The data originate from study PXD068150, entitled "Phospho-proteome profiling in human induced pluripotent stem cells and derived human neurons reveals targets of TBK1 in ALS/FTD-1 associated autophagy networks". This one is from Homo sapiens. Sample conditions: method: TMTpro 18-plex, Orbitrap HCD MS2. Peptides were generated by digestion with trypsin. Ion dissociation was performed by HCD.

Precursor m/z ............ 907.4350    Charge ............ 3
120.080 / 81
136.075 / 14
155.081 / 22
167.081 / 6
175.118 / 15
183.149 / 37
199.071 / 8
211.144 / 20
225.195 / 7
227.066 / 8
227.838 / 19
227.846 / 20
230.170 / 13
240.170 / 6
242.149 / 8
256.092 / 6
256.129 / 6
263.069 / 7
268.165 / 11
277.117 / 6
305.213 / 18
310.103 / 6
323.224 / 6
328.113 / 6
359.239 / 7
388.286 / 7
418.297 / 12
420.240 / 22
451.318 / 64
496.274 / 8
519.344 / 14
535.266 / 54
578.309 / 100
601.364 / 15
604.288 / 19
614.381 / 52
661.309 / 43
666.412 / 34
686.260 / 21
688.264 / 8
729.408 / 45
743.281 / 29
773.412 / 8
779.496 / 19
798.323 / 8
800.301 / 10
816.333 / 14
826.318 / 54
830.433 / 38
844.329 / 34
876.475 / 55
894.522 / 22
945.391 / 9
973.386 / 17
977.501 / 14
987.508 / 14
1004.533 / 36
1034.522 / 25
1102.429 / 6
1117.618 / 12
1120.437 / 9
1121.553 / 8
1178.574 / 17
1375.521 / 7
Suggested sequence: (tmtpro)-DDC(triox)GTFEDTGPLLQFDYK(tmtpro)
Confidence in the match: 90%
Chemical formula: C107[13C]14H180N22[15N]4O42S
Intensity explained: 57%
Bonds covered: 12 of 17
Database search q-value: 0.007
Source protein: Ribosomal RNA processing protein 1 homolog B (RRP1B, Q14684)
Residues: 284-301
Fragment ions: F immonium at 120.080, y1 at 451.318, y4 at 876.475, b5-H2O at 826.318, b2 at 535.266, y2 at 614.381, y3 at 729.408, internal-PL-CO at 183.149, y5 at 1004.533, b5 at 844.329, b4 at 743.281, internal-GP at 155.081, b1 at 420.240, b3 at 686.260, internal-PL at 211.144, tag ion at 305.213, b6-H2O at 973.386, Y immonium at 136.075, a5 at 816.333, y5-NH3 at 987.508, y6 at 1117.618, internal-GPL at 268.165, b7 at 1120.437, internal-LQ at 242.149, b10-H2O at 1375.521, internal-TGP at 256.129, internal-FE at 277.117, b7-H2O at 1102.429